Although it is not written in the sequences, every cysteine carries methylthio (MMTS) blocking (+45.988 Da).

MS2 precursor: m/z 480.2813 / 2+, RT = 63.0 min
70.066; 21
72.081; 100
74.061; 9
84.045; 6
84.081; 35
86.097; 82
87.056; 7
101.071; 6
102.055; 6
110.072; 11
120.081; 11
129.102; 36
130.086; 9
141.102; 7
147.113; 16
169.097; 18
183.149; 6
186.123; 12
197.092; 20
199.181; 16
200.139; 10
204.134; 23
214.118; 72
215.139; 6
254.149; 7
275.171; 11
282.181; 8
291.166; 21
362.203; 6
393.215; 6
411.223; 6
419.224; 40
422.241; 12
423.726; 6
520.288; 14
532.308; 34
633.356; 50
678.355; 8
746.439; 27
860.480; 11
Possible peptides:
* VNITIGASGK 99%
Chemical formula: C41H74N12O14
Calculated mass: 958.5447 Da
Mass error: +3.4 ppm
Intensity explained: 77%
Bond coverage: 9 of 9
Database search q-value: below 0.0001
From protein: ATP-dependent RNA helicase HAS1 (HAS1, Q03532)
Residues: 485-494
Organism: Saccharomyces cerevisiae
What each peak is: 72.081 is Imm-V; 74.061 is Imm-T; 84.081 is Imm-K-NH3; 86.097 is Imm-L/I; 87.056 is Imm-N; 129.102 is y1-H2O; 130.086 is y1-NH3; 147.113 is y1; 186.123 is a2; 197.092 is b2-NH3; 204.134 is y2; 214.118 is b2; 215.139 is internal IT; 291.166 is y3; 362.203 is y4; 411.223 is b4-NH3; 419.224 is y5; 532.308 is y6; 633.356 is y7; 746.439 is y8; 860.480 is y9

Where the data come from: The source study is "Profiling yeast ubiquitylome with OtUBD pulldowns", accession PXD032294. Species sampled: Saccharomyces cerevisiae. Sample details: material: whole cell lysate, affinity pulldown eluate; medium: YPD; time: mid-exponential phase. Digestion was done with trypsin. Instrument of acquisition: Q Exactive.